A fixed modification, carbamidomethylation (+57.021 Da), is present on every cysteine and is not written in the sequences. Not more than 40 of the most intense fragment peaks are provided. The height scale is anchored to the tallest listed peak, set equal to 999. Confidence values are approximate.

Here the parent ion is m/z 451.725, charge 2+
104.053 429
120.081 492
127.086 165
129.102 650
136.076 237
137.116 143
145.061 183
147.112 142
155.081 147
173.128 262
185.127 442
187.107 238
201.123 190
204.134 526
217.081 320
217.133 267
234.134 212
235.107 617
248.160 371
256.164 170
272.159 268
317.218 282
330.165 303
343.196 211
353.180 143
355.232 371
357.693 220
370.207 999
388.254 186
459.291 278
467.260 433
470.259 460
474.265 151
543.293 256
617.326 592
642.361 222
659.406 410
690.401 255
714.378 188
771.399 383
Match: MGPFDVAR(+10.01) (confident, 99%)
Mods: a heavy SILAC label on R8
Share of listed intensity explained: 29%
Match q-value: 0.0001
From protein: Replication factor C subunit 1 (RFC1, P35251)
Residues: 846-853
Taxon: Homo sapiens
Precursor neutral mass: 901.435 Da
Residues whose order the peaks leave open: none
Peak annotations: 185.127 (y1), 256.164 (y2), 355.232 (y3), 470.259 (y4), 617.326 (y5), 714.378 (y6), 357.693 (y6++), 771.399 (y7), 104.053 (imm. M), 120.081 (imm. F)

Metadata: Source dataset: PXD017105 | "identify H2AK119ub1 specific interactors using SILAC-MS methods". Species: Homo sapiens. The study seeks nuclear proteins that bind specifically to nucleosomes carrying H2A lysine 119 monoubiquitination. Immobilised unmodified H2A or H2AK119ub1 mononucleosomes were incubated with SILAC light or heavy 293T nuclear extracts, and the pull-downs were combined and analysed in forward and label-swapped reverse experiments, each in duplicate. Enzymatic digestion was performed using trypsin. Fragment spectra were generated by HCD and measured on Q Exactive.